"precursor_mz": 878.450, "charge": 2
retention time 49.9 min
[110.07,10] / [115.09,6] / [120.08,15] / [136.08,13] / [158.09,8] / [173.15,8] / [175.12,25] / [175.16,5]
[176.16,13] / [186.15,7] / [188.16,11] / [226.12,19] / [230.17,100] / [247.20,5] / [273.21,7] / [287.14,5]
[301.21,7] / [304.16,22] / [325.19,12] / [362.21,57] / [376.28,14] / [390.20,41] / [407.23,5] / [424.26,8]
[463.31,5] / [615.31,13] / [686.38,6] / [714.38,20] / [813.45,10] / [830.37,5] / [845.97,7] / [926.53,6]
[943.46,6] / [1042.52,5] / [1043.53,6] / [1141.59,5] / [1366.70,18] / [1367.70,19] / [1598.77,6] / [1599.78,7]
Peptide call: (tmt)-C(cam)PQVVISFYEER (confidence 0.99)
Modifications: a TMT 6/10/11-plex tag on the N-terminus and carbamidomethylation on C1
Formula: C76[13C]4H123N18[15N]O23S
Intensity explained: 78%
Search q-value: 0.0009
Protein match: Chromobox protein homolog 1 (Cbx1, P83917)
Location: 156-167
Stretches of unproven order: P2-Q3, S7-E10
Peak labels:
120.08 → imm. F
136.08 → imm. Y
158.09 → y1-NH3
175.12 → y1
226.12 → internal PQ
230.17 → whole tag
287.14 → y2-NH3
304.16 → y2
325.19 → internal PQV
362.21 → a1
390.20 → b1
424.26 → internal PQVV
615.31 → b3
686.38 → a4
714.38 → b4
813.45 → b5
830.37 → y6
926.53 → b6
943.46 → y7
1042.52 → y8
1043.53 → y8 isotope
1141.59 → y9
1366.70 → y11
1367.70 → y11 isotope

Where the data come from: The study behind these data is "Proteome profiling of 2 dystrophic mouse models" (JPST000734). The sample material stems from Mus musculus. Muscle cryosections lysed in SDS, filter-aided digestion with trypsin, TMT10plex labelling, IPG-IEF pH 3.7-4.9 peptide fractionation; nanoLC C18 with DMSO/formic acid gradient, Q Exactive data-dependent top-5 HCD. Experimental condition: strain: C57BL/6 background; material: tibialis anterior muscle; health: mixed: healthy and Duchenne muscular dystrophy models; time: 80 weeks of age; multiplexed genotypes: wild type, mdx, mdx52 (3 mice each); fraction: IEF fraction 58. The peptides result from digestion with trypsin. Mass spectrometer: Q Exactive. Fragmentation method: HCD.